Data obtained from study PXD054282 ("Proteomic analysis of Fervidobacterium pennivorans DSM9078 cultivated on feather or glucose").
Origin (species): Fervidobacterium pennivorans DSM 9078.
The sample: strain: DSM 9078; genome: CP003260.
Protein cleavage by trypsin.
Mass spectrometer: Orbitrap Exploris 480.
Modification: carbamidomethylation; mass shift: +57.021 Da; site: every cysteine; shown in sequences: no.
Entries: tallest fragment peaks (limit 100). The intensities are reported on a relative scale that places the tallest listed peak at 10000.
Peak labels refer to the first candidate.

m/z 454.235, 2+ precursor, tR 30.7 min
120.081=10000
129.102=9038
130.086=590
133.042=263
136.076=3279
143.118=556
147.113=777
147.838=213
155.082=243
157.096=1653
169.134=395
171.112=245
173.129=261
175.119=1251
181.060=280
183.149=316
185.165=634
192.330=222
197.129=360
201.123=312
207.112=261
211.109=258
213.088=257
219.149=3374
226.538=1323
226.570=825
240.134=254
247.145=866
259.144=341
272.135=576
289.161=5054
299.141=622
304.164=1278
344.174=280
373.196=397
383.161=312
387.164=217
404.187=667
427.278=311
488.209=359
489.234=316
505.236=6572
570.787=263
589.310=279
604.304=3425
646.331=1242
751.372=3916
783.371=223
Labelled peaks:
175.119  y1
289.161  y2
404.187  y3
505.236  y4
604.304  y5
751.372  y6
157.096  b2
304.164  b3
272.135  y2-NH3
387.164  y3-NH3
488.209  y4-NH3
129.102  a2
173.129  int VT-CO
201.123  int VT
219.149  int VF-CO
247.145  int VF
120.081  Imm-F
Peptide call: GVFVTDNR
Match probability: 99%
Elemental formula: C39H62N12O13 | Bonds covered: 6 of 7 | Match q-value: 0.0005 | Protein's organism: Fervidobacterium pennivorans | Observed mass: 906.455 Da | Order taken from the database: G1-V2